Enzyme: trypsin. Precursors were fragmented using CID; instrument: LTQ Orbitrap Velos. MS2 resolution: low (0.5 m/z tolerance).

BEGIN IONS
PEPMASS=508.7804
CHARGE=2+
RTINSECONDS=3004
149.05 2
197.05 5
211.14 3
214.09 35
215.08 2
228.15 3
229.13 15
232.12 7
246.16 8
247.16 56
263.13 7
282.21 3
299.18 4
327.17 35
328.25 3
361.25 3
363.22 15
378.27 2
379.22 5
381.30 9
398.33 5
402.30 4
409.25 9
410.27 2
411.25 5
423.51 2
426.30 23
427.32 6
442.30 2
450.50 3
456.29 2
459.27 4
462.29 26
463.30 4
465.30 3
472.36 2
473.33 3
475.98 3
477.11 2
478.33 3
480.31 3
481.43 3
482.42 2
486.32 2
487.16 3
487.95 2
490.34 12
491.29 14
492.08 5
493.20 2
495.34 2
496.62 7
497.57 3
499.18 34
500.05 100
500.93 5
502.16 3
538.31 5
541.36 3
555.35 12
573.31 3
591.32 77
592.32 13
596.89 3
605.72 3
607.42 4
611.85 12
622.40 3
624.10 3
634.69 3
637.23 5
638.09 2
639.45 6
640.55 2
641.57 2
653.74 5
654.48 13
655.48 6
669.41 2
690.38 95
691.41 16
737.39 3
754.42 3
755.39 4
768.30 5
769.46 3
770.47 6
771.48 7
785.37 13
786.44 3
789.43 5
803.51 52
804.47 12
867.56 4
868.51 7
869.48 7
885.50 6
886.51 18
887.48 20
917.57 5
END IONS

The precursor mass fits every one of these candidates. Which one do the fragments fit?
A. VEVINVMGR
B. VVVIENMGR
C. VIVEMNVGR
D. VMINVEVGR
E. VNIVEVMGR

Candidate E, VNIVEVMGR.

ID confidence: almost certain, 99%
Fragment annotation:
232.12 → y2
363.22 → y3
462.29 → y4
591.32 → y5
690.38 → y6
803.51 → y7
917.57 → y8
214.09 → b2
327.17 → b3
426.30 → b4
555.35 → b5
654.48 → b6
785.37 → b7
573.31 → y5-H2O
197.05 → b2-NH3
409.25 → b4-NH3
538.31 → b5-NH3
500.05 → parent-H2O(2+)
410.27 → b4-NH3 M+1
427.32 → b4 M+1
463.30 → y4 M+1
592.32 → y5 M+1
655.48 → b6 M+1
691.41 → y6 M+1
804.47 → y7 M+1